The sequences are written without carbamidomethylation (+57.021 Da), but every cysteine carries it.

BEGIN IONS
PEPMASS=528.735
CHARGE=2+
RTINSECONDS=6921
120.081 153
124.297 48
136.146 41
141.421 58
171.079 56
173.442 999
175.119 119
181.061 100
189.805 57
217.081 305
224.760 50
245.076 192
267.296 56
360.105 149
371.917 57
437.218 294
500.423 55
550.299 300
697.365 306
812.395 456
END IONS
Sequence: DEDFLFDR
Estimated confidence: confident, 99%
Mods: none
Monoisotopic mass: 1055.4560 Da
Matched intensity: 59%
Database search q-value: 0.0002
Protein match: Protein FAM227B (Fam227b, Q9D518)
Residues: 209-216
Protein's organism: Mus musculus
Neutral mass: 1055.455 Da
Order taken from the database: D1-E2, F6-D7
Identified fragments: immonium F (120.081), y1 (175.119), a2 (217.081), b2 (245.076), b3 (360.105), y3 (437.218), y4 (550.299), y5 (697.365), y6 (812.395)

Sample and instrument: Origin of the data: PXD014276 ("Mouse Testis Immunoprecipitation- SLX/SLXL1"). The sample originates from Mus musculus. Sample conditions: material: testis lysate; treatment: SLX/SLXL1 antibody immunoprecipitation. Proteins were proteolysed with trypsin. Fragmentation by HCD.